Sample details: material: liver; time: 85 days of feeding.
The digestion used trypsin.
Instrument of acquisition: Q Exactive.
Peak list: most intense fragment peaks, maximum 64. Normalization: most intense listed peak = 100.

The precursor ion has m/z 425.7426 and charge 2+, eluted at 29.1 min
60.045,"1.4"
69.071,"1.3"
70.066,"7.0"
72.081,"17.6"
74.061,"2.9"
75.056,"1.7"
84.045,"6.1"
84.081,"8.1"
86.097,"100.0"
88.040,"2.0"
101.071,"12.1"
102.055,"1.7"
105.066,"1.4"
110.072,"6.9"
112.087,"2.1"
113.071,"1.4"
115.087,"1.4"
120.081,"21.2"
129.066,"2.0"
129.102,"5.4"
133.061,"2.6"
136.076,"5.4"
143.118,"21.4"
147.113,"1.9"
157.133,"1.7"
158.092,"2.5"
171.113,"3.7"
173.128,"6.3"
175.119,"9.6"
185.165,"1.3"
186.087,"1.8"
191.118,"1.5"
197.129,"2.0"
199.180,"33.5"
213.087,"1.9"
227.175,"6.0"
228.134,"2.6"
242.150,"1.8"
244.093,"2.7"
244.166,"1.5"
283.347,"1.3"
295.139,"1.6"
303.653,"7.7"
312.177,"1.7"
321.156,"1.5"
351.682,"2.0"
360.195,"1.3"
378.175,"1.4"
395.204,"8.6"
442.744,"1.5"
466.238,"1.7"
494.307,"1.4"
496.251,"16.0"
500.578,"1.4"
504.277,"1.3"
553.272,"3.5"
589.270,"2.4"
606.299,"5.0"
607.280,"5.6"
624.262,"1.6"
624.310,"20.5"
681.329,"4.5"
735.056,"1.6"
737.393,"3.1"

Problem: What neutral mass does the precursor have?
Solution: 849.471 Da, i.e. (m/z − 1.00728) × 2.

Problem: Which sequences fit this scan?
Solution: LLQTGYR 99%

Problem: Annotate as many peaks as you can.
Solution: [(74.061, "T immonium"), (84.045, "Q-NH3 immonium"), (86.097, "L/I immonium"), (101.071, "Q immonium"), (112.087, "R-NH3 immonium"), (136.076, "Y immonium"), (158.092, "y_1-NH3"), (175.119, "y_1"), (199.180, "a_2"), (227.175, "b_2"), (242.150, "int. LQ"), (303.653, "y_5-H2O++"), (321.156, "y_2-NH3"), (360.195, "y_6-H2O++"), (378.175, "y_3-NH3"), (395.204, "y_3"), (496.251, "y_4"), (606.299, "y_5-H2O"), (607.280, "y_5-NH3"), (624.310, "y_5"), (737.393, "y_6")]

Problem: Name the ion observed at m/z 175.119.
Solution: The signal at m/z 175.119 corresponds to y_1, namely the last residue (R), charge 1+.